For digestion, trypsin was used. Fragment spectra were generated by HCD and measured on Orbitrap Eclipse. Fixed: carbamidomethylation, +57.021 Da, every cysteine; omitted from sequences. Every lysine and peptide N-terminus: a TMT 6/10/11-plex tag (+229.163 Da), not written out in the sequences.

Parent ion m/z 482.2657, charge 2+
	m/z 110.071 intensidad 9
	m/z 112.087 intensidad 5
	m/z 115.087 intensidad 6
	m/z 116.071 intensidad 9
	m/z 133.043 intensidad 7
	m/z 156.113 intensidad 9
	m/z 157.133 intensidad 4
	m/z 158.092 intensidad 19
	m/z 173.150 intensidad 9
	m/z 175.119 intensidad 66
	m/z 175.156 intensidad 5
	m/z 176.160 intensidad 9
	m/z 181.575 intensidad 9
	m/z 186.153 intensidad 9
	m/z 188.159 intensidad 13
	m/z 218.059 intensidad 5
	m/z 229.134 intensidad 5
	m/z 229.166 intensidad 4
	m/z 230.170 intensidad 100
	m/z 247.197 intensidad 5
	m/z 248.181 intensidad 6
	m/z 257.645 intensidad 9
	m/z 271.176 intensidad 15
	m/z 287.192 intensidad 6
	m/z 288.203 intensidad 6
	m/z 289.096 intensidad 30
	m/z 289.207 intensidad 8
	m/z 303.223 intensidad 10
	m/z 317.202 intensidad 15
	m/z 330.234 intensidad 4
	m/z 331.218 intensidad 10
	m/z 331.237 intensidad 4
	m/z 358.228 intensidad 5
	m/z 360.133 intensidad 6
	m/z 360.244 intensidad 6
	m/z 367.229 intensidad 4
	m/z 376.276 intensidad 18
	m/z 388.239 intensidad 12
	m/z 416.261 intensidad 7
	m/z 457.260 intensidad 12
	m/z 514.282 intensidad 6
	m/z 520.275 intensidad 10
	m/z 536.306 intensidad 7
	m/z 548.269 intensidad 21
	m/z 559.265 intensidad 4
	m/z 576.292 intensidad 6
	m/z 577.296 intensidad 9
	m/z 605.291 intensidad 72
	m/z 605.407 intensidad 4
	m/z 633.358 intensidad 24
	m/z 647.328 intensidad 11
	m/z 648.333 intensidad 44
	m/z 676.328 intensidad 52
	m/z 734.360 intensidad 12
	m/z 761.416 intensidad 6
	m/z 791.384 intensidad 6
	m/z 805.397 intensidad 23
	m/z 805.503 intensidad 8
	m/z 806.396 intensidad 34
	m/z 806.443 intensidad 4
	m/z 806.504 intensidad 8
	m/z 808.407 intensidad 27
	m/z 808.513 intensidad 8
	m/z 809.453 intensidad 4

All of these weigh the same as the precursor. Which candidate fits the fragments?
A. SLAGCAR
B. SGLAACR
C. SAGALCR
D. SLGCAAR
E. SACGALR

SACGALR, labeled E. b and y ions matched to peaks: 3 for A, 3 for B, 5 for C, 3 for D and 10 for E.

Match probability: 99%
Fragment assignments: 112.087 imm(R-NH3); 133.043 imm(C(cam)); 158.092 y1-NH3; 175.119 y1; 230.170 intact tag; 271.176 y2-NH3; 288.203 y2; 289.096 internal ACG; 289.207 a1; 317.202 b1; 360.133 internal ACGA; 360.244 a2; 388.239 b2; 416.261 y4; 520.275 a3; 548.269 b3; 559.265 y5-NH3; 576.292 y5; 577.296 a4; 605.291 b4; 647.328 y6; 648.333 a5; 676.328 b5